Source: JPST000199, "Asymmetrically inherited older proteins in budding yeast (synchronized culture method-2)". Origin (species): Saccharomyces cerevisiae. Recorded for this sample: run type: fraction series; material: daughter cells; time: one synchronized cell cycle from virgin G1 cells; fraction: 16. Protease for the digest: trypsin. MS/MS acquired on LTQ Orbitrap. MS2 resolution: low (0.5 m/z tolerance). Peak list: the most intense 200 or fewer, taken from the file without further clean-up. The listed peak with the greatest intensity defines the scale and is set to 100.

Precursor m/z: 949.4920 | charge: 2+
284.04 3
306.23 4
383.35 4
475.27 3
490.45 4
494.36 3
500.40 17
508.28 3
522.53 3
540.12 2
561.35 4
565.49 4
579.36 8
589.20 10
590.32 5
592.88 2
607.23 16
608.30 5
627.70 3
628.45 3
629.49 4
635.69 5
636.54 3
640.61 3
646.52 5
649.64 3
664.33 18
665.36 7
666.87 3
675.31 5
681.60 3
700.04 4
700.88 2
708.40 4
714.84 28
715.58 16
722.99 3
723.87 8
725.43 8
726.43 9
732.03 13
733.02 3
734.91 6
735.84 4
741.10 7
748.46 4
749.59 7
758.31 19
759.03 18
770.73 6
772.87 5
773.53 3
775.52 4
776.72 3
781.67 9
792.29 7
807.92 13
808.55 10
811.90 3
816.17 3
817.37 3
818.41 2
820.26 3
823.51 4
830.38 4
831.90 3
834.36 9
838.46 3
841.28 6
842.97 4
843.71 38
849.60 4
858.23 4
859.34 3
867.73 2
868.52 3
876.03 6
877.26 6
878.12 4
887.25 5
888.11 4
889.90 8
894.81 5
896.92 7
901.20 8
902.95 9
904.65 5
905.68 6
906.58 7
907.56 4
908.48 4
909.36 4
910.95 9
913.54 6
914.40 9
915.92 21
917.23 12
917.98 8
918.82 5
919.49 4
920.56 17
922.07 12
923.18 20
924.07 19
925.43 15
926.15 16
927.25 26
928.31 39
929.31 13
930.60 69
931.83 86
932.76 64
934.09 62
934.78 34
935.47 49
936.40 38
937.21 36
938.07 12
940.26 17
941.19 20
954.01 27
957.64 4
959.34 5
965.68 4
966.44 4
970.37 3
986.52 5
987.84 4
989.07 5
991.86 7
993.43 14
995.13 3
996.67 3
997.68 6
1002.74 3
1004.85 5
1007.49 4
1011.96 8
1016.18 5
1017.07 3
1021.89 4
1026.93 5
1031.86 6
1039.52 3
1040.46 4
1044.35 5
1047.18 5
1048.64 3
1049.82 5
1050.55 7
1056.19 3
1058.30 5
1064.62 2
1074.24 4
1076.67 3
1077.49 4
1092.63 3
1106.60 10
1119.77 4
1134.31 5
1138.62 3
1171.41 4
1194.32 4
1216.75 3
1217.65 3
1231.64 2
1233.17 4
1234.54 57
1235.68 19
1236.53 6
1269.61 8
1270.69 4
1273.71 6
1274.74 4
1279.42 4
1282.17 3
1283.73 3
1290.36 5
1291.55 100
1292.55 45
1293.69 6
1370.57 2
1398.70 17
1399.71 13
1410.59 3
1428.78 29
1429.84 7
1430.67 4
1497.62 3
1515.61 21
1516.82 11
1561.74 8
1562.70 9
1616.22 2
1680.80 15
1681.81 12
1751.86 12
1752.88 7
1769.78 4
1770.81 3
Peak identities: 500.40 y4, 792.29 y6, 993.43 y8, 1050.55 y9, 1234.54 y11, 1291.55 y12, 1428.78 y13, 714.84 y13(2+), 1515.61 y14, 758.31 y14(2+), 807.92 y15(2+), 843.71 y16(2+), 284.04 b3, 383.35 b4, 607.23 b6, 664.33 b7, 1106.60 b12, 1269.61 b13, 1398.70 b14, 1561.74 b15, 1410.59 y13-H2O, 1497.62 y14-H2O, 589.20 b6-H2O, 830.38 b9-H2O, 579.36 a6, 940.26 p-H2O(2+), 590.32 b6-H2O+i, 608.30 b6+i, 665.36 b7+i, 1235.68 y11+i, 1270.69 b13+i, 1292.55 y12+i, 1399.71 b14+i, 1429.84 y13+i, 1562.70 b15+i
Plausible peptides:
  VIAVSHGPSGSNYEYLAK(+6), 0.99
Mods: a heavy SILAC label on K18
Chemical formula: C79[13C]6H130N22O27
Calculated mass: 1896.9677 Da
Matched intensity: 29%
Bond coverage: 12 of 17
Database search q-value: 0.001
Protein match: Glutathione-specific gamma-glutamylcyclotransferase (GCG1, P32656)
Organism: Saccharomyces cerevisiae